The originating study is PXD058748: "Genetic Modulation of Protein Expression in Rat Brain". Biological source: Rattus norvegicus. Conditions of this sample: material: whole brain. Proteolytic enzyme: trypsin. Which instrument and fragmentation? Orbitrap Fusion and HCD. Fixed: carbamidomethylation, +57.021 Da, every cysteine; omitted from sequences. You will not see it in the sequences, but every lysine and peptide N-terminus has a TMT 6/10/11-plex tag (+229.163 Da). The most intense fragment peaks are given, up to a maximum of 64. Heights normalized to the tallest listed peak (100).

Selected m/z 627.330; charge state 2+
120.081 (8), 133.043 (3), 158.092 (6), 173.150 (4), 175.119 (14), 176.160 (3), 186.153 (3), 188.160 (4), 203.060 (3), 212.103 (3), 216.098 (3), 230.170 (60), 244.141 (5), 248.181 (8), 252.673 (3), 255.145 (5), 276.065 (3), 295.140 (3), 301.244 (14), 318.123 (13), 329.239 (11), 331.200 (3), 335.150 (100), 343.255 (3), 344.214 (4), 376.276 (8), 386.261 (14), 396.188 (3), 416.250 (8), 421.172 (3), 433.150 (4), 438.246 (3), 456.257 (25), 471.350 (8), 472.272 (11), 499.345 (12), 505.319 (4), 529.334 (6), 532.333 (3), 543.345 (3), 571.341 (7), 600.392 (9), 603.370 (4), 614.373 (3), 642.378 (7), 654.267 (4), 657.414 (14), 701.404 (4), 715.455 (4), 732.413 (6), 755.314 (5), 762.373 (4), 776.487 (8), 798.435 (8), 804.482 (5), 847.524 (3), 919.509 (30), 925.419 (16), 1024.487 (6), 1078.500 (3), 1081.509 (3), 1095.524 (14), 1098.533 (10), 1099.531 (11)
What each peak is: [(175.119, "y1 +R"), (335.150, "y2 +C"), (654.267, "y5 +GFD"), (755.314, "y6 +T"), (925.419, "y8 +GL"), (329.239, "b1 +V"), (386.261, "b2 +G"), (499.345, "b3 +L"), (600.392, "b4 +T"), (657.414, "b5 +G"), (804.482, "b6 +F"), (919.509, "b7 +D"), (158.092, "y1-17"), (318.123, "y2-17"), (433.150, "y3-17"), (301.244, "a1"), (471.350, "a3"), (776.487, "a6"), (276.065, "int. DC"), (421.172, "int. TGFD"), (120.081, "imm F"), (133.043, "imm C(cam)"), (230.170, "intact tag")]
Candidate: VGLTGFDCR
Probability correct: 0.99
Molecular formula: C51[13C]4H89N14[15N]O16S
Explained intensity: 61%
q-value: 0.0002
Neutral mass: 1252.645 Da
Residues whose order the peaks leave open: none